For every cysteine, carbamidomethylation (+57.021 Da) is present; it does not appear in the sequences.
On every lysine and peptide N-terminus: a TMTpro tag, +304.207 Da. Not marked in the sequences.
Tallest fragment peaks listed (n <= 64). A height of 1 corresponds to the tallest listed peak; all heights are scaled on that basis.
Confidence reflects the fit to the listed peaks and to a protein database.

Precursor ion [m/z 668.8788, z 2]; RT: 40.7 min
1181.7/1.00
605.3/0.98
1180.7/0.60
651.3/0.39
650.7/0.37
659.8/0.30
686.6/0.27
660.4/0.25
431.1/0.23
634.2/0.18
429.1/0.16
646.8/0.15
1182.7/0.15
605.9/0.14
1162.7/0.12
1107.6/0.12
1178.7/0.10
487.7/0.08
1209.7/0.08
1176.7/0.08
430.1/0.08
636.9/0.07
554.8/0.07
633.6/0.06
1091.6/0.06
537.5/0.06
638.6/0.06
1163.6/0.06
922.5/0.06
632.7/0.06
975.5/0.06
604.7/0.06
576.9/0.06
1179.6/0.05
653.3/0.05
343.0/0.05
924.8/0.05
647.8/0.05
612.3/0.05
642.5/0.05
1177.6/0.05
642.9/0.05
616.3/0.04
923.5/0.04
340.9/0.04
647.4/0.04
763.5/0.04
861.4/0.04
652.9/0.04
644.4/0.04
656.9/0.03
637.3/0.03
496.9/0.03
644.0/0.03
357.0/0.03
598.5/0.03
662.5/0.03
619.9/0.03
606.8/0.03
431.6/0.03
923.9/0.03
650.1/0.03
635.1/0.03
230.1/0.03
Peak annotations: 861.4 y8, 431.1 y8(2+), 662.5 b4, 763.5 b5, 1091.6 b8, 1162.7 b9, 644.4 b4-18, 659.8 parent-18(2+), 1163.6 b9 M+1
Candidates: {"GNSVTQTVAR": "probable"}
Molecular formula: C49[13C]7H98N16[15N]2O19
Error: -0.1 ppm
Explained intensity: 12%
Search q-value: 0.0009
Source protein: Peptidase S8 and S53, subtilisin, kexin, sedolisin (KY5_6385, A0A291QIX2)
Taxon: Streptomyces formicae
Residues the ladder does not order: G1-N2, S3-V4, Q6-V8

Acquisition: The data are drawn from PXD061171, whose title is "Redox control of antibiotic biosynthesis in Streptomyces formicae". The sample was taken from Streptomyces formicae. Digest: trypsin. Which instrument and fragmentation? Orbitrap Eclipse and CID. MS2 resolution: low (0.5 m/z tolerance).